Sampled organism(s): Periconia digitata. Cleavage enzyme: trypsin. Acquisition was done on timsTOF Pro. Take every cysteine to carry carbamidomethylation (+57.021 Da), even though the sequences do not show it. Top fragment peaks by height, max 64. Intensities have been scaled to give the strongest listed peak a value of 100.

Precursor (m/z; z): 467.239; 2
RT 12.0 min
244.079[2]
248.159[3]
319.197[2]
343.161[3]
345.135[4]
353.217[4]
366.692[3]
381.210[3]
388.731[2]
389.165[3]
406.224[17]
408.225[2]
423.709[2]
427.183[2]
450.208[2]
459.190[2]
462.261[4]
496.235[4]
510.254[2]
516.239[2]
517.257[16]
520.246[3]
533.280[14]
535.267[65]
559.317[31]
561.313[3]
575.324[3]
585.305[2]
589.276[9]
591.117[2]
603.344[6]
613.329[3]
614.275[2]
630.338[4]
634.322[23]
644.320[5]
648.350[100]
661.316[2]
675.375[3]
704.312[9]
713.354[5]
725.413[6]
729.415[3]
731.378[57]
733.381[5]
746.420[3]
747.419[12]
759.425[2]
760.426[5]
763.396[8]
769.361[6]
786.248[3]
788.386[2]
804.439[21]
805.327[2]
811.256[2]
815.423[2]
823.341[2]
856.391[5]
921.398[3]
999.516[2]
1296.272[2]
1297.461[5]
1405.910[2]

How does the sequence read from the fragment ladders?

The precursor is at m/z 467.239, its charge is 2+, and its neutral mass is 932.463 Da.

y series read C-terminus first; origin at water plus a proton (19.018):
y2 248.159: +229.141 = a gap (could be K + T, in either order)
y3 319.197: +71.038 = A
y4 406.224: +87.027 = S
y5 535.267: +129.043 = E
y6 648.350: +113.083 = L/I
y7 747.419: +99.069 = V
y8 804.439: +57.020 = G
Interval from the last y ion to the full peptide (MH+): 129.03 = E

Result: EGVLESA<229.141>, incomplete where a mass is shown. Any L could be I.

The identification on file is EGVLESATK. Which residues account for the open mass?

The gap of 229.141 is TK, calculated 229.143.
Peptide mass: 932.481 Da (calculated).

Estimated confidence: 0.99
Ion assignments:
248.16  y_2
319.20  y_3
406.22  y_4
535.27  y_5
648.35  y_6
747.42  y_7
804.44  y_8
517.26  y_5-H2O
630.34  y_6-H2O
729.42  y_7-H2O
381.21  b_4-H2O
510.25  b_5-H2O
769.36  b_8-H2O
389.17  ESAT internal